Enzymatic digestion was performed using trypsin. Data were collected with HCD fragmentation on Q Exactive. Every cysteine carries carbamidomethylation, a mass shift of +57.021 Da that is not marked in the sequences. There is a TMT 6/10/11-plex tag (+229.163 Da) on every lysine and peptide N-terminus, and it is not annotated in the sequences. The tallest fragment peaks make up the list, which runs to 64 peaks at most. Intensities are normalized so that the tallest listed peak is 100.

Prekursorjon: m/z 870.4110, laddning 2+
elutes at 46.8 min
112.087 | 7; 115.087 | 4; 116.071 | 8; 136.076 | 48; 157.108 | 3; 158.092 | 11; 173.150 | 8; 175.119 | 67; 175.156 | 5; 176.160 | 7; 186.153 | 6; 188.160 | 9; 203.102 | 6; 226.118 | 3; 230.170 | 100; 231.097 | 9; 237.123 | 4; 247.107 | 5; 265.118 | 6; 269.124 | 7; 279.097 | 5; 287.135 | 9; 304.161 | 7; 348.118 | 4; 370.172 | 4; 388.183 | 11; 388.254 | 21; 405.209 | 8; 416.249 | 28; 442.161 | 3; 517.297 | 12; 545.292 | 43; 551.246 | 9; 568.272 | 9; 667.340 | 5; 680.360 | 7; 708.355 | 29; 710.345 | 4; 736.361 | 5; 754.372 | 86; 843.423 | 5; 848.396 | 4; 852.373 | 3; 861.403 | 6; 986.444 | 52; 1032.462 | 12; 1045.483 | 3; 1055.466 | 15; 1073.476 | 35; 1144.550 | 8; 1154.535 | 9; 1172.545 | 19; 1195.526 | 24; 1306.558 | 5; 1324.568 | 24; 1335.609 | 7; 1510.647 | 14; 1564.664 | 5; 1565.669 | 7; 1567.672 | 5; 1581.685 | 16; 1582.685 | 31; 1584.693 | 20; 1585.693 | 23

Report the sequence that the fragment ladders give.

Given a precursor m/z of 870.4110 and a charge of 2+, the neutral mass equals 1738.807 Da.

y series, read from the C-terminus, beginning at water plus a proton (19.018):
y1 175.119: +156.101 = R
y2 304.161: +129.042 = E
y3 405.209: +101.048 = T
y4 568.272: +163.063 = Y
y5 667.340: +99.068 = V
y6 754.372: +87.032 = S
y8 1032.462: +278.090 = a gap, perhaps D + Y, or F + M, or M + M(+15.99)
y9 1195.526: +163.064 = Y
y10 1324.568: +129.042 = E
The gap from the last y ion to the whole peptide (MH+) is 415.25, which corresponds to W with the terminal +229.16

Reading the b ions from the N-terminus, with a proton (1.007) as the start:
b1 416.249: +415.242 = W with the terminal +229.16
b2 545.292: +129.043 = E
b3 708.355: +163.063 = Y
b5 986.444: +278.089 = a gap, perhaps D + Y, or F + M, or M + M(+15.99)
b6 1073.476: +87.032 = S
b7 1172.545: +99.069 = V
b8 1335.609: +163.064 = Y
How far from the last b ion to MH+ minus water? 386.20 = residues not identified by this step

Partial sequence: WEY[gap 278.089]SVYTER.

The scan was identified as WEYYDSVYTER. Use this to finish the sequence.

The gap of 278.089 is YD, calculated 278.090.
Total: 1738.804 Da calculated, 1738.807 Da from the precursor.

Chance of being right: 0.99
Labelled peaks: 175.12 y1, 304.16 y2, 405.21 y3, 568.27 y4, 667.34 y5, 754.37 y6, 1032.46 y8, 1195.53 y9, 1324.57 y10, 416.25 b1, 545.29 b2, 708.36 b3, 986.44 b5, 1073.48 b6, 1172.55 b7, 1335.61 b8, 157.11 y1-H2O, 158.09 y1-NH3, 287.14 y2-NH3, 388.18 y3-NH3, 551.25 y4-NH3, 736.36 y6-H2O, 852.37 y7-NH3, 1306.56 y10-H2O, 1055.47 b6-H2O, 1154.54 b7-H2O, 388.25 a1, 517.30 a2, 680.36 a3, 1045.48 a6, 1144.55 a7, 861.40 p-H2O^2+, 203.10 int. TE-CO, 231.10 int. TE, 237.12 int. YT-CO, 247.11 int. YT-H2O, 265.12 int. YT, 279.10 int. YD, 442.16 int. YYD, 112.09 Imm-R-NH3, 136.08 Imm-Y, 230.17 cleaved tag